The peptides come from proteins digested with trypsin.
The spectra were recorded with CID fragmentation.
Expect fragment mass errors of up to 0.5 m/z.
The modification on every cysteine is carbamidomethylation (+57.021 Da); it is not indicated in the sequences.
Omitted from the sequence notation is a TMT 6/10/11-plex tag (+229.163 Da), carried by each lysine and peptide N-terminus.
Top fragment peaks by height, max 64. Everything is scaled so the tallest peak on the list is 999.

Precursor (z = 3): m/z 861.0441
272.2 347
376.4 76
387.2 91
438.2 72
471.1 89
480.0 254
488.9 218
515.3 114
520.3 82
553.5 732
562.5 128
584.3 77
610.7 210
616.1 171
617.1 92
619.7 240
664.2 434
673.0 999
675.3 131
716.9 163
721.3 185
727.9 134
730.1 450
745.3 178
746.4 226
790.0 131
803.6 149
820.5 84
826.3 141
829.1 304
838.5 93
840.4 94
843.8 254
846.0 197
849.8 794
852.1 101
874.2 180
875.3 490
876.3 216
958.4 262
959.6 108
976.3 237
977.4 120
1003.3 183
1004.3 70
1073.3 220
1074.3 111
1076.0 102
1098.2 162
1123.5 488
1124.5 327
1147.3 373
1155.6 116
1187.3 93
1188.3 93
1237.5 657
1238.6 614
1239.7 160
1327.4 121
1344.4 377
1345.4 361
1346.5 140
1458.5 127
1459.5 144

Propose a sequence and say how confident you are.
VSVCAETFNPDEEEEDNDPR (confident)

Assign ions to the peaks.
272.2: y2 | 387.2: y3 | 515.3: b3 | 616.1: y5 | 617.1: y5 13C | 673.0: y11^2 | 675.3: b4 | 730.1: y12^2 | 745.3: y6 | 746.4: b5 | 790.0: b12^2 | 803.6: y13^2 | 874.2: y7 | 875.3: b6 | 876.3: b6 13C | 958.4: b7-18 | 959.6: b7-18 13C | 976.3: b7 | 977.4: b7 13C | 1003.3: y8 | 1004.3: y8 13C | 1098.2: b17^2 | 1123.5: b8 | 1124.5: b8 13C | 1155.6: b18^2 | 1237.5: b9 | 1238.6: b9 13C | 1344.4: y11 | 1345.4: y11 13C | 1458.5: y12 | 1459.5: y12 13C

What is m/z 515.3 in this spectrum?
m/z 515.3 is due to b3, that is, the first 3 residues (VSV), charge 1+.

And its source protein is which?
cAMP-dependent protein kinase type II-alpha regulatory subunit (Prkar2a, P12367), residues 95 to 114.